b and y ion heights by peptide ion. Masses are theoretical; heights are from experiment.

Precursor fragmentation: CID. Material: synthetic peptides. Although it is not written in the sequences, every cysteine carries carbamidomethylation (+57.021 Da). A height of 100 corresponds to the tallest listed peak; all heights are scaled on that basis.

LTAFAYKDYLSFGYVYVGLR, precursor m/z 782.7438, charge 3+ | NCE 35
286.18 2 b3
288.20 15 y2
304.18 2 y5 2+
345.22 32 y3
353.72 2 y6 2+
398.22 1 b7 2+
433.24 5 b4
435.25 4 y7 2+
444.29 27 y4
455.74 6 b8 2+
463.76 3 y8 2+
504.28 8 b5
537.29 19 y9 2+
580.81 12 y10 2+
593.81 6 b10 2+
607.36 100 y5
637.35 9 y11 2+
667.34 18 b6
706.42 75 y6
710.86 19 b12 2+
718.88 15 y12 2+
739.37 40 b13 2+
776.40 12 y13 2+
795.44 8 b7
820.90 41 b14 2+
840.44 5 y14 2+
869.49 49 y7
870.44 70 b15 2+
910.47 5 b8
921.97 13 y15 2+
926.51 82 y8
951.97 44 b16 2+
957.49 11 y16 2+
1001.50 65 b17 2+
1030.01 23 b18 2+
1031.03 54 y17 2+
1066.55 29 y18 2+
1073.58 27 y9
1086.56 14 b19 2+
1117.07 8 y19 2+
1160.61 13 y10
1186.61 17 b10
1273.65 10 b11
1420.71 3 b12
1436.76 2 y12
1477.74 2 b13

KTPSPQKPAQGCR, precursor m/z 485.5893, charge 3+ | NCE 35
230.15 7 b2
344.66 10 y6 2+
392.17 3 y3
408.71 14 y7 2+
468.27 2 b9 2+
472.74 2 y8 2+
520.23 3 y4
521.27 18 y9 2+
564.78 7 y10 2+
591.27 2 y5
613.31 100 y11 2+
639.35 3 b6
640.82 2 b12 2+
663.83 37 y12 2+
688.32 17 y6
767.44 3 b7

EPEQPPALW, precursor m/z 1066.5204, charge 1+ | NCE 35
486.27 3 y4
581.26 2 b5
583.32 100 y5
711.38 6 y6
749.35 4 b7
840.43 2 y7
862.43 37 b8
937.48 1 y8

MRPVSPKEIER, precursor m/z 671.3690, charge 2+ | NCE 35
288.15 26 b2
304.16 1 y2
386.22 2 y6 2+
417.25 14 y3
429.74 3 y7 2+
463.25 2 b8 2+
484.27 4 b4
519.79 3 b9 2+
527.80 18 y9 2+
546.29 4 y4
571.30 6 b5
584.31 5 b10 2+
605.85 5 y10 2+
771.44 9 y6
796.45 7 b7
858.47 7 y7
925.49 15 b8
957.54 2 y8
1038.58 6 b9
1054.59 100 y9
1167.62 26 b10

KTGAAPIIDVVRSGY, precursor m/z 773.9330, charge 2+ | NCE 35
230.15 2 b2
326.13 1 y3
358.21 2 b4
429.25 13 b5
454.75 1 y8 2+
482.24 7 y4
483.78 2 b10 2+
511.29 2 y9 2+
526.30 2 b6
559.81 5 y10 2+
581.30 8 y5
595.33 5 y11 2+
611.37 12 b12 2+
639.38 7 b7
654.89 4 b13 2+
659.36 5 y13 2+
680.37 30 y6
683.40 27 b14 2+
709.89 6 y14 2+
752.47 10 b8
795.40 13 y7
867.49 17 b9
908.48 15 y8
966.56 4 b10
1021.57 6 y9
1065.63 4 b11
1118.62 100 y10
1189.66 15 y11
1260.69 2 y12
1317.72 15 y13
1418.76 13 y14

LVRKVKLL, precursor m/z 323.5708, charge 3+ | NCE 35
132.10 3 y1
185.13 5 b3 2+
213.16 1 b2
245.19 2 y2
298.72 2 b5 2+
362.76 9 b6 2+
369.26 2 b3
373.28 2 y3
378.78 16 y6 2+
419.31 14 b7 2+
428.31 100 y7 2+
472.35 1 y4
497.36 1 b4

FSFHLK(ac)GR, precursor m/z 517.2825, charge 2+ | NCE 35
175.12 9 y1
232.14 17 y2
235.11 8 b2
258.17 8 y4 2+
260.12 3 b4 2+
316.66 1 b5 2+
326.70 75 y5 2+
382.18 3 b3
400.23 100 y6 2+
402.25 69 y3
430.23 5 b7 2+
443.75 65 y7 2+
632.32 26 b5
652.39 59 y5
799.46 23 y6
802.42 17 b6
859.45 5 b7
886.49 13 y7

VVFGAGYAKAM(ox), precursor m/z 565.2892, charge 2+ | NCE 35
199.14 7 b2
237.09 4 y2
346.21 5 b3
364.18 1 y7 2+
365.19 11 y3
403.23 4 b4
436.22 28 y4
447.25 2 b9 2+
466.22 100 y9 2+
474.27 27 b5
515.75 4 y10 2+
531.29 10 b6
599.29 21 y5
656.31 65 y6
694.36 16 b7
727.34 14 y7
765.39 10 b8
784.37 31 y8
893.49 6 b9
931.43 43 y9
964.53 8 b10

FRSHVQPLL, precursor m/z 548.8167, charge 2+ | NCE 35
245.19 7 y2
304.18 3 b2
342.24 57 y3
378.20 13 b6 2+
426.73 19 b7 2+
470.30 13 y4
475.28 6 y8 2+
483.27 76 b8 2+
528.27 8 b4
627.34 21 b5
755.39 100 b6
793.46 5 y7
965.53 2 b8